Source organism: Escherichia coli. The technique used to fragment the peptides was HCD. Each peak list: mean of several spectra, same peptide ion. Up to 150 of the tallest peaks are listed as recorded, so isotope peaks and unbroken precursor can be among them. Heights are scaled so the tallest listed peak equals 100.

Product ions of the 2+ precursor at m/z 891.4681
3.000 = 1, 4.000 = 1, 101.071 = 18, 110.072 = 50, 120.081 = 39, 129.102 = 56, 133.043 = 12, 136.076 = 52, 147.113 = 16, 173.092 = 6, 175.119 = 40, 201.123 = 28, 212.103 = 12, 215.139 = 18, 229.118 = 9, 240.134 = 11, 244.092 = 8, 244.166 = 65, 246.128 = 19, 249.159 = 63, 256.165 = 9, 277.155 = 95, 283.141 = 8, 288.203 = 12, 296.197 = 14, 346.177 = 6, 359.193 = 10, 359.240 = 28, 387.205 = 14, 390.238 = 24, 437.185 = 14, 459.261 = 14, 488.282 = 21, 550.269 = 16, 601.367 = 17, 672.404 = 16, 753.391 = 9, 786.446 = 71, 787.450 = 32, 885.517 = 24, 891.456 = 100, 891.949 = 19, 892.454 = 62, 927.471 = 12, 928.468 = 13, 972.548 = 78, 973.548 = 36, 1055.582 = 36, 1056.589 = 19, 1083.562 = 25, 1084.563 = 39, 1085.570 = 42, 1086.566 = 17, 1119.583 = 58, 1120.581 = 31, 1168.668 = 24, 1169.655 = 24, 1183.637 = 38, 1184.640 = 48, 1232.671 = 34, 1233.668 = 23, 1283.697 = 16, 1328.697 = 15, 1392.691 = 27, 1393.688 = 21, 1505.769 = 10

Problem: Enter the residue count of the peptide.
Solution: Number of residues: 15.

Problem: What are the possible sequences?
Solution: LYLC[+57.0215]LM[+15.9949]SVNALEAIR
ID confidence: near certain

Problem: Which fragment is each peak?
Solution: 133.043 imm C(cam), 136.076 imm Y, 175.119 y1, 249.159 a2, 277.155 b2, 288.203 y2, 359.240 y3, 387.205 internal LC[+57.0215]L, 390.238 b3, 437.185 internal YLC[+57.0215], 488.282 y4, 550.269 b4, 601.367 y5, 672.404 y6, 753.391 y13^2, 786.446 y7, 787.450 y7 13C, 885.517 y8, 891.456 parent^2, 891.949 parent^2 13C, 972.548 y9, 973.548 y9 13C, 1055.582 y10-64, 1056.589 y10-64 13C, 1119.583 y10, 1120.581 y10 13C, 1168.668 y11-64, 1169.655 y11-64 13C, 1232.671 y11, 1233.668 y11 13C, 1328.697 y12-64, 1392.691 y12, 1393.688 y12 13C, 1505.769 y13

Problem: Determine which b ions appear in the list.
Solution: b2, b3 and b4.

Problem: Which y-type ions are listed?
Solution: y1, y2, y3, y4, y5, y6, y7, y8, y9, y10, y11, y12 and y13.

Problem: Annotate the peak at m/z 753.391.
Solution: The ion observed at m/z 753.391 is y13^2. It represents the last 13 residues (LCLMSVNALEAIR), charge 2+.